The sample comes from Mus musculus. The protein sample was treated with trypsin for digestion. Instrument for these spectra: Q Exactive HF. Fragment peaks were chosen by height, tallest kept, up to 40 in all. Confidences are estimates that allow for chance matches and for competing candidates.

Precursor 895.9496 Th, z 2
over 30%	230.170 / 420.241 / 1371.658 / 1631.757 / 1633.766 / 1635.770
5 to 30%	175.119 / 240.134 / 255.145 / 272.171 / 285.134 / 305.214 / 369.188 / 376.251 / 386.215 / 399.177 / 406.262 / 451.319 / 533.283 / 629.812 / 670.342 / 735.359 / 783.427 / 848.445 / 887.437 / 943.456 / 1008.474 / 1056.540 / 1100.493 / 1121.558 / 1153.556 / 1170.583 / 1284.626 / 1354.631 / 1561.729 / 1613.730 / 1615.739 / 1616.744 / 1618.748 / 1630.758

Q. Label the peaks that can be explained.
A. y1 +R 175.12, y2 +P 272.17, y3 +N 386.22, y4 +F 533.28, y5 +H 670.34, y6 +L 783.43, y7 +C[+57.0215] 943.46, y8 +L 1056.54, y9 +N 1170.58, y10 +N 1284.63, y11 +S 1371.66, b1 +[+304.2071]-D 420.24, b4 +SNN 735.36, b5 +L 848.45, b6 +C[+57.0215] 1008.47, b7 +L 1121.56, b8²⁺ +H 629.81, y2-NH3 255.15, y3-NH3 369.19, y9-NH3 1153.56, y11-NH3 1354.63, parent-NH3²⁺ 887.44, internal HF 285.13, internal HFN 399.18, cleaved tag 305.21

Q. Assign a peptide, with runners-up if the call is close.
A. [+304.2071]-DSNNLC[+57.0215]LHFNPR
Conf.: almost certain, 99%

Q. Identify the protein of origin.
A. Galectin-1 (Lgals1, P16045), residues 38 to 49.